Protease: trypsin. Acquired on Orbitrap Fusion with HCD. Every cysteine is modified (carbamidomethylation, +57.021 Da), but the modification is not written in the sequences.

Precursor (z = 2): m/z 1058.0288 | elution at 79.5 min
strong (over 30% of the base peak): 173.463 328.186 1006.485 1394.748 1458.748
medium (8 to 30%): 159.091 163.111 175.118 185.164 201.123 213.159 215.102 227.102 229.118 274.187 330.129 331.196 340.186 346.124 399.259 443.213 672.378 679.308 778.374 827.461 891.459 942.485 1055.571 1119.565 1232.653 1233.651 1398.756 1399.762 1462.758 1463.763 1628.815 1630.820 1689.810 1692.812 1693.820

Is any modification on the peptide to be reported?
Yes. Mods: oxidation on M15.

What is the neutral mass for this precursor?
Result 2114.043 Da; calc: (m/z − 1.00728) × 2.

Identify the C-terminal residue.
It is arginine (R).

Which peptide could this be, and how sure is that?
VDLVDDPELIDLVEM[+15.9949]EVR
Match probability: 0.98

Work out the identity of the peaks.
328.186 [b3], 1458.748 [y12], 1394.748 [y12-CH4SO], 1006.485 [y8], 175.118 [y1], 215.102 [b2], 229.118 [int(DL)], 942.485 [y8-CH4SO], 1119.565 [y9], 185.164 [int(LV-CO)], 227.102 [int(PE)], 340.186 [int(PEL)], 201.123 [int(DL-CO)], 443.213 [int(DLVD)], 891.459 [y7], 679.308 [y5], 1055.571 [y9-CH4SO], 213.159 [int(LV)], 274.187 [y2], 1233.651 [y10 iso1], 778.374 [y6], 827.461 [y7-CH4SO], 1232.653 [y10], 330.129 [int(VDD)]

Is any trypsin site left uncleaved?
There are none.

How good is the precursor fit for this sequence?
theoretical_mz=1058.0299; error=-1.1 ppm.

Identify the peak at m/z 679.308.
The m/z 679.308 peak is y5, meaning the last 5 residues (EMEVR), charge 1+.